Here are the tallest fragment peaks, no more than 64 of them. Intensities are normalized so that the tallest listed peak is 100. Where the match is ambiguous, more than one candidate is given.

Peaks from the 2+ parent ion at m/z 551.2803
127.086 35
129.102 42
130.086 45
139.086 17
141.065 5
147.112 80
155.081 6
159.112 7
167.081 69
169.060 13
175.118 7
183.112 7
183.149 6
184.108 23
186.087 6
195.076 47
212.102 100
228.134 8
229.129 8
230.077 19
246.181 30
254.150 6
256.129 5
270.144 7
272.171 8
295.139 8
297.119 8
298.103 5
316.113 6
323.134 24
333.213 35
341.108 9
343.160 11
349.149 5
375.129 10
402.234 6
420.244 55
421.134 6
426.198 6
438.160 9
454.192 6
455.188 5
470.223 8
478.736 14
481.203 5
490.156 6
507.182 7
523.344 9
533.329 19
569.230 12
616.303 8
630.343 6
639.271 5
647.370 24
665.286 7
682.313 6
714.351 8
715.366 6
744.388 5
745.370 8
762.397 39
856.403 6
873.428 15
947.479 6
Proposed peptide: [Delta:H(2)C(2)]-QGQDNLSSVK
Assignment confidence: fairly confident
Other contenders: none close
Modifications: an acetaldehyde adduct on the N-terminus; Monoisotopic mass: 1100.5462 Da; Precursor mass error: -0.1 ppm; Share of listed intensity explained: 70%; Organism: Homo sapiens
Annotated peaks: 127.086 (a1), 129.102 (y1-H2O), 130.086 (y1-NH3), 147.112 (y1), 155.081 (b1), 184.108 (a2), 186.087 (internal GQ), 195.076 (b2-NH3), 212.102 (b2), 228.134 (internal NL), 230.077 (internal DN), 246.181 (y2), 323.134 (b3-NH3), 333.213 (y3), 343.160 (internal DNL), 402.234 (y4-H2O), 420.244 (y4), 438.160 (b4-NH3), 455.188 (b4), 533.329 (y5), 569.230 (b5), 630.343 (y6-NH3), 647.370 (y6), 665.286 (b6-NH3), 682.313 (b6), 744.388 (y7-H2O), 745.370 (y7-NH3), 762.397 (y7), 873.428 (y8-NH3), 947.479 (y9)

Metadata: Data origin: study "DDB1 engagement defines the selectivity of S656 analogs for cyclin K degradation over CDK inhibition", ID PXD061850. Sample source (organism): Homo sapiens. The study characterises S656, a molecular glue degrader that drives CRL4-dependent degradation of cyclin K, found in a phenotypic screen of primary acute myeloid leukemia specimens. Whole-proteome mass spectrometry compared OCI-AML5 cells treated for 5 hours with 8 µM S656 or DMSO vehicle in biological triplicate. Conditions of this sample: strain: OCI-AML5; material: cells. Peptides were produced with trypsin as the protease. Instrument: Q Exactive HF; fragmentation: HCD.